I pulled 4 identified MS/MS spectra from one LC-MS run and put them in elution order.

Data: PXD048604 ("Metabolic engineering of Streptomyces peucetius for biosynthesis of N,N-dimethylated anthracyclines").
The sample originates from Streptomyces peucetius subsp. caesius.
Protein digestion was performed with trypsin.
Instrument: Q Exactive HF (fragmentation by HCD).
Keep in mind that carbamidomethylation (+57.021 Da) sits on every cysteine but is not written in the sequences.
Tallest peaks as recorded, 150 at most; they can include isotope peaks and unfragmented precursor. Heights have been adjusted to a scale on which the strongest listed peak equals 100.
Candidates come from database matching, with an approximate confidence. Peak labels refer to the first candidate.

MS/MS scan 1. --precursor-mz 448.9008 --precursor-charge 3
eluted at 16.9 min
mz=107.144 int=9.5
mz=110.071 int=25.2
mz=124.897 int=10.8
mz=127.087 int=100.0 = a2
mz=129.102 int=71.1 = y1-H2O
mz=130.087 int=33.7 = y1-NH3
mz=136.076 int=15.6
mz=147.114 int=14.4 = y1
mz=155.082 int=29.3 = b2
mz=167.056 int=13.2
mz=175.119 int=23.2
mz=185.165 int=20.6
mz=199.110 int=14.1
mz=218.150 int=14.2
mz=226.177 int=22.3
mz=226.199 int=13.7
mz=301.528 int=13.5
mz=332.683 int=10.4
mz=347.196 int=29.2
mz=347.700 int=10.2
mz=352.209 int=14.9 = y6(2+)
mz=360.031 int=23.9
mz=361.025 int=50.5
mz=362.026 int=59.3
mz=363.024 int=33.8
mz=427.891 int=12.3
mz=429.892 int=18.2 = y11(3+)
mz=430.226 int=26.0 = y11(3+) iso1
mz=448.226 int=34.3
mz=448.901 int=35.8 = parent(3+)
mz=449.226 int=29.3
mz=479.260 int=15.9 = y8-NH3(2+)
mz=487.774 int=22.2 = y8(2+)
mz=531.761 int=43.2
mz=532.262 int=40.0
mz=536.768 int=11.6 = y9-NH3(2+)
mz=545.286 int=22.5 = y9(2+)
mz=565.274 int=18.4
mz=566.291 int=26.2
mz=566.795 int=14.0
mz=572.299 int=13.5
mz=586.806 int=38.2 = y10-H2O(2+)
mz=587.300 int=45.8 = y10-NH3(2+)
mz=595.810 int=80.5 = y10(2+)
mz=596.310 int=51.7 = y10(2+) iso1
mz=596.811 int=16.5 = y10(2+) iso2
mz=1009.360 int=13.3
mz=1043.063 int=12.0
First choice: GPTDRDVDRVSK, good, 90%
Chemical formula: C54H93N19O21 | Explained intensity: 49% | Cleavages seen: 6 of 11

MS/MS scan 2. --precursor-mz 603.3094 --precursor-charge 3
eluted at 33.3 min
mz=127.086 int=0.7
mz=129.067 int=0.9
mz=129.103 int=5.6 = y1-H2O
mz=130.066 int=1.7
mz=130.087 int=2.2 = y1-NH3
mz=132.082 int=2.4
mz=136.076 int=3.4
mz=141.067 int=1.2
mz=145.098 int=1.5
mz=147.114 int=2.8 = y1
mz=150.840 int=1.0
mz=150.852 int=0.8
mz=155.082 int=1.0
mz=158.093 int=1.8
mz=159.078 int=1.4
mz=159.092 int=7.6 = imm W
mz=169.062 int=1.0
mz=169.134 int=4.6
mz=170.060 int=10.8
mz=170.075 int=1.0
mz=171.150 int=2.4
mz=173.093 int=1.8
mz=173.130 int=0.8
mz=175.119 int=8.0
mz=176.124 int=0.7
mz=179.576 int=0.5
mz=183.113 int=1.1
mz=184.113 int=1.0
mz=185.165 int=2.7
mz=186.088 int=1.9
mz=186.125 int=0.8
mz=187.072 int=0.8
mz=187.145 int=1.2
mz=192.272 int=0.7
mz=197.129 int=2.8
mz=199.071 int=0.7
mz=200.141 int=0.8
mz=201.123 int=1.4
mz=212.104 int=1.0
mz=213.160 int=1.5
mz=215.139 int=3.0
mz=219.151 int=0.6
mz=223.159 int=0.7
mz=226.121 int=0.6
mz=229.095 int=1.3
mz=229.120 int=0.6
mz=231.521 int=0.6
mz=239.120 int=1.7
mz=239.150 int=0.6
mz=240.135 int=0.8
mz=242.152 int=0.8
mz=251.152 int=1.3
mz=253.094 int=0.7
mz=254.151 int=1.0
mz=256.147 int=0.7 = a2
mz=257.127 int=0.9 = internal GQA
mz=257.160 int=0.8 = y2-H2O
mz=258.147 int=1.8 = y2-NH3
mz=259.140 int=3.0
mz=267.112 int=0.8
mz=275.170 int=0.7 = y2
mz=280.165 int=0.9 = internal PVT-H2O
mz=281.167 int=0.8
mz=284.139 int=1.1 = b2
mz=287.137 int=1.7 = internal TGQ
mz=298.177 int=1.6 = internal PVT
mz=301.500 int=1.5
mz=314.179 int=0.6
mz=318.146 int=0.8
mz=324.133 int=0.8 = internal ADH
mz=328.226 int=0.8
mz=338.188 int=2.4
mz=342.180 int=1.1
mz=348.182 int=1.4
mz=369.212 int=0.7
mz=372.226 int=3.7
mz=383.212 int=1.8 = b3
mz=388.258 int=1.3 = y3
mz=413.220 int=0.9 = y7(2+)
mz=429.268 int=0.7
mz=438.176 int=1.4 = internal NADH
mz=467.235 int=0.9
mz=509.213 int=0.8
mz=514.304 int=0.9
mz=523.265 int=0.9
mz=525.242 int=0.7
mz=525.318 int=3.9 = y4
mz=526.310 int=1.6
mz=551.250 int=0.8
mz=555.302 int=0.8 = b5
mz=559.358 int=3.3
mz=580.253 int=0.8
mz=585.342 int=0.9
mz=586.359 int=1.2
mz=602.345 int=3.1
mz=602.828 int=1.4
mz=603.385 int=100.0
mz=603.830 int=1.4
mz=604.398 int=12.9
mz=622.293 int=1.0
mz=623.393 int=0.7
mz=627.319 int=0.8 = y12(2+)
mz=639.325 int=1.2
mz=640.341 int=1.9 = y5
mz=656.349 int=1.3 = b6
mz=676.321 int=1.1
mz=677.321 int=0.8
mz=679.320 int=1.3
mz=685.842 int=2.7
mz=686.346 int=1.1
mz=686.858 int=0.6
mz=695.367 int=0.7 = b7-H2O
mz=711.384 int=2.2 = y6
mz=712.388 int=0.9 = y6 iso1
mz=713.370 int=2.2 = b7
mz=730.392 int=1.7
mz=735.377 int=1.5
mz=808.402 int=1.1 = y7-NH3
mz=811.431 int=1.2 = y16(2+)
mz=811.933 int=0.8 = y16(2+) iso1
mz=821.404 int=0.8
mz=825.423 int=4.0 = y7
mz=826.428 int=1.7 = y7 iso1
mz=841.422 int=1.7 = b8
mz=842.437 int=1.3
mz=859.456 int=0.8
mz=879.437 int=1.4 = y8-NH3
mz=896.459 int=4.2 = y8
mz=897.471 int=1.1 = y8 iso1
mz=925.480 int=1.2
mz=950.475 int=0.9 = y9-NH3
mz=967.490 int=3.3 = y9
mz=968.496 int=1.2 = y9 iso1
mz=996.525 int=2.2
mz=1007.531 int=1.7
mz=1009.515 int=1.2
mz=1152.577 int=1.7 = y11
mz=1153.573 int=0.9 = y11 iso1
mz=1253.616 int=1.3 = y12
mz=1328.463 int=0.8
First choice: WPVTATGQAANADHLQK, firm, 99%
Chemical formula: C79H122N24O25 | Explained intensity: 23% | Cleavages seen: 15 of 16

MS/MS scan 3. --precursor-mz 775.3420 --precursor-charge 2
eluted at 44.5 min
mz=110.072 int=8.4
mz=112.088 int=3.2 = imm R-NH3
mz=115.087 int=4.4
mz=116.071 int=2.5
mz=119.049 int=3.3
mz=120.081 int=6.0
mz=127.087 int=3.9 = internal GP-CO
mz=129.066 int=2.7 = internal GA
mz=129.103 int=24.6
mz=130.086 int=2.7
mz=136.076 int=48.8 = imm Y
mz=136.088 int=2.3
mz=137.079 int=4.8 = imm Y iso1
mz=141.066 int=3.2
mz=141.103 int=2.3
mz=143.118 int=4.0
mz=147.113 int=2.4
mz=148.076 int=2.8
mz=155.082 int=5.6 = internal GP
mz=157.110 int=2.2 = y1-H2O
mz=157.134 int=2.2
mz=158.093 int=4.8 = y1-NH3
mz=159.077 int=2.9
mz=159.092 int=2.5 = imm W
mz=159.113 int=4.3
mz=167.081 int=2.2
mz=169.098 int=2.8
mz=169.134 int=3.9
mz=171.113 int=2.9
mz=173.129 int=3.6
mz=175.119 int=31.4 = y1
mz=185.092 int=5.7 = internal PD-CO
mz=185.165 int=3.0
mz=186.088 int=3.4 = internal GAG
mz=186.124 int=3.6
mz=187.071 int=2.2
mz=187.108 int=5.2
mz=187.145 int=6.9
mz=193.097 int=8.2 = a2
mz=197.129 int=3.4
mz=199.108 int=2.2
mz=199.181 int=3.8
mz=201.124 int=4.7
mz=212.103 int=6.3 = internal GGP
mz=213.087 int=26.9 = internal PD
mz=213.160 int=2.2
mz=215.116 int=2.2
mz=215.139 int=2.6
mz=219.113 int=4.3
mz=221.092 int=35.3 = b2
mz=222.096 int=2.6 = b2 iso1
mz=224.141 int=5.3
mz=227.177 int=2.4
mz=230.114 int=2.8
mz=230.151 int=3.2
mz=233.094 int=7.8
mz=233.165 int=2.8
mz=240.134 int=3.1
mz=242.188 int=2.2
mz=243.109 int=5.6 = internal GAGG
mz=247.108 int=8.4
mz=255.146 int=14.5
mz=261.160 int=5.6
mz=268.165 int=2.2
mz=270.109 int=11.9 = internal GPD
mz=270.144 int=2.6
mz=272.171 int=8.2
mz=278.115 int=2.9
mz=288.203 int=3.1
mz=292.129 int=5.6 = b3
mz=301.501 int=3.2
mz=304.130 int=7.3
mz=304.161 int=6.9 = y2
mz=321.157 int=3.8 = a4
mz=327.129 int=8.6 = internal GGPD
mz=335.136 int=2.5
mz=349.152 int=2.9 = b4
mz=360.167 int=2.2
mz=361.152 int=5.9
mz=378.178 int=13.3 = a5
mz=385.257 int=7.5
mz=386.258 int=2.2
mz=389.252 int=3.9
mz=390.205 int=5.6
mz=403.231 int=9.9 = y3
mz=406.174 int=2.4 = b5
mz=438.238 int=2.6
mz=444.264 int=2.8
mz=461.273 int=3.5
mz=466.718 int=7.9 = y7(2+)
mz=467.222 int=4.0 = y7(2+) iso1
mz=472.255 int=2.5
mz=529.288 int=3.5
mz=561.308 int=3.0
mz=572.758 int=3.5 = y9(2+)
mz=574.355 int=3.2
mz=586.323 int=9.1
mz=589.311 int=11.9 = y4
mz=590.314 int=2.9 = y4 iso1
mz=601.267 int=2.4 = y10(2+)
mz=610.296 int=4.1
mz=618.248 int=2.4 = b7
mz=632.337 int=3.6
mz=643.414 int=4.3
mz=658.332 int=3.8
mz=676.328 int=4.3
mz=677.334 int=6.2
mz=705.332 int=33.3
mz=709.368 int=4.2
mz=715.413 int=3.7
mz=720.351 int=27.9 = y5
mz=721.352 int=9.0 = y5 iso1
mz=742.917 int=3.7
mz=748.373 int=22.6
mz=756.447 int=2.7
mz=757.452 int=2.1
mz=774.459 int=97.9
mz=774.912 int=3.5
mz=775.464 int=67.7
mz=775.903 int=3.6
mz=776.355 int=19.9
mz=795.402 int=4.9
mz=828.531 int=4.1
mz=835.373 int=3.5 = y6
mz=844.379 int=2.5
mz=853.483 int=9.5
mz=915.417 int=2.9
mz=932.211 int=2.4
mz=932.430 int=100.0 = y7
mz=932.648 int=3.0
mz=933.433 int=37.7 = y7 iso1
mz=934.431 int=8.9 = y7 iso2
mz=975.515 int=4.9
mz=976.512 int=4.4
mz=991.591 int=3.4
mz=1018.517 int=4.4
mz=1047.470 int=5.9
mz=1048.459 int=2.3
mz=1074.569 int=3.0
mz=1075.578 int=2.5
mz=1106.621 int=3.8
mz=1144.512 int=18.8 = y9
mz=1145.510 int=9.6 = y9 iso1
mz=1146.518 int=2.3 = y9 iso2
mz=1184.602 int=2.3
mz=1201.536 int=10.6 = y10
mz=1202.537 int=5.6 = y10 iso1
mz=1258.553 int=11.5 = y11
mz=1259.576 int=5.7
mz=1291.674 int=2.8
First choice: YGAGGPDPDMWVER, firm, 99%
Chemical formula: C68H96N18O22S | Explained intensity: 46% | Cleavages seen: 11 of 13

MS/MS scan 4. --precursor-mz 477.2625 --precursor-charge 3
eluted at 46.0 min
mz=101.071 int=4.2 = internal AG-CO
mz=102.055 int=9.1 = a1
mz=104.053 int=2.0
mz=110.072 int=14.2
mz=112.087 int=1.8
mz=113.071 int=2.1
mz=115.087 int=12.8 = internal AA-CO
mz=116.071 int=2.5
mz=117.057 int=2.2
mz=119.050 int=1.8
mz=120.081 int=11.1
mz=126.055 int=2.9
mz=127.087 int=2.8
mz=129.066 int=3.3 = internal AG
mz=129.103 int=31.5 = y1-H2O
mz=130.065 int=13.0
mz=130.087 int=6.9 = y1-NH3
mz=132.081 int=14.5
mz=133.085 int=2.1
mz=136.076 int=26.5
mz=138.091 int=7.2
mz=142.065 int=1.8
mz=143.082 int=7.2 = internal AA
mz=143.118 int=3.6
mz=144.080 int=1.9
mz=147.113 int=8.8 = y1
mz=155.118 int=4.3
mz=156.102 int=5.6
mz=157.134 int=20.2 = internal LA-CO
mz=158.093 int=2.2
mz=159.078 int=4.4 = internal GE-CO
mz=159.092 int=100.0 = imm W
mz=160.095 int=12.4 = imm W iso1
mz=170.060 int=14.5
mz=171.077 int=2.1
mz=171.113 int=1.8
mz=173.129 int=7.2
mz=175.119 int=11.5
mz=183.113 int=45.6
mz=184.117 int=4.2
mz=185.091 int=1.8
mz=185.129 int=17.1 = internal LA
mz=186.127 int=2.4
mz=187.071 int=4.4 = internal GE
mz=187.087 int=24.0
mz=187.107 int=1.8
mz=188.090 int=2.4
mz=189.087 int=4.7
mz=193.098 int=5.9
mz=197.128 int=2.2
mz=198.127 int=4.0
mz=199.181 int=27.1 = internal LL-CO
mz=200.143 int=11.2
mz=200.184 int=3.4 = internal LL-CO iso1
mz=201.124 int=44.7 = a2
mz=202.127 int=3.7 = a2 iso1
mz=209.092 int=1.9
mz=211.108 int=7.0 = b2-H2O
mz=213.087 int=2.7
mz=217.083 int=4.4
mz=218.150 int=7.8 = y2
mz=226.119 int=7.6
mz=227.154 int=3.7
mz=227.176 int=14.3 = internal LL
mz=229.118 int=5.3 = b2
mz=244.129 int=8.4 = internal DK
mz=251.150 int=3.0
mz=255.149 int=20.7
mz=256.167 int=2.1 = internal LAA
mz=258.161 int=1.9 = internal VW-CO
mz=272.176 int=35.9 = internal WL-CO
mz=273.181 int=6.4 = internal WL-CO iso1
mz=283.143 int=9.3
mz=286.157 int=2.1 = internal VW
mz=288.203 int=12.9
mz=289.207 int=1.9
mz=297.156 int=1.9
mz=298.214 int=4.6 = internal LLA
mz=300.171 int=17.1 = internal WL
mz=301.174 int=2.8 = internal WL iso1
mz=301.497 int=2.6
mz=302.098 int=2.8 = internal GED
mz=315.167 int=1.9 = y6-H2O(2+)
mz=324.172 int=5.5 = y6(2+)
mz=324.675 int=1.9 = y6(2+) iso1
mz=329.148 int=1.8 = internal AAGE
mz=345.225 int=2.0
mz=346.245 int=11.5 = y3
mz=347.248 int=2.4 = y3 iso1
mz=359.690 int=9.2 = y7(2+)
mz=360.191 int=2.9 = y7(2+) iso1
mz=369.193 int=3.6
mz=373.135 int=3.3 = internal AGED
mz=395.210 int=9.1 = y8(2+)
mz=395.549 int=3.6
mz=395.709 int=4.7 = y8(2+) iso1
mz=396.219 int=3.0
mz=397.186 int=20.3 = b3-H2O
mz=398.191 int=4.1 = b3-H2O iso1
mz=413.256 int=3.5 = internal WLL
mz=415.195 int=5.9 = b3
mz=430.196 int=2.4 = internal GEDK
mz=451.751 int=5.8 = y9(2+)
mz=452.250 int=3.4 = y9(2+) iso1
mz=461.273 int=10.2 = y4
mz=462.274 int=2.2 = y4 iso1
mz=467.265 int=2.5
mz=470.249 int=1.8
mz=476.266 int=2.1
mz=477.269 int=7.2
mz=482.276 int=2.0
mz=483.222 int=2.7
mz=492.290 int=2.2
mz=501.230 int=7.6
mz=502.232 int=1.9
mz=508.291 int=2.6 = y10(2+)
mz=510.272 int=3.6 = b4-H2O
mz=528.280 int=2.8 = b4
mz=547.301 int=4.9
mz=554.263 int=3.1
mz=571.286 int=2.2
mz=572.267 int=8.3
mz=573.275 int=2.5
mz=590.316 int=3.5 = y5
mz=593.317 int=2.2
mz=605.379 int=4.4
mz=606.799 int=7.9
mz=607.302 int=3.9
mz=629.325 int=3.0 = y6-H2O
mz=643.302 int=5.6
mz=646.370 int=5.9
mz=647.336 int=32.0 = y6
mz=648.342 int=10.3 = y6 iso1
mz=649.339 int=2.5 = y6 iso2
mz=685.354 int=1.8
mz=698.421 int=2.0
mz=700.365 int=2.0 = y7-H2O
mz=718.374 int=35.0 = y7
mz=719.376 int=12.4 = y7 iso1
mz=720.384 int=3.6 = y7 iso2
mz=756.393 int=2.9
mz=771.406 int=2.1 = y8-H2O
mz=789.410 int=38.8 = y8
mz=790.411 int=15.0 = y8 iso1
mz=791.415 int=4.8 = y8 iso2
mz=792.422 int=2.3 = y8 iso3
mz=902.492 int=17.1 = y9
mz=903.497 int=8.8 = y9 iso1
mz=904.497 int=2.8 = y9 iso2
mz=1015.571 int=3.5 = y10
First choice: EVWLLAAGEDKAK, firm, 99%
Chemical formula: C65H104N16O20 | Explained intensity: 63% | Cleavages seen: 11 of 12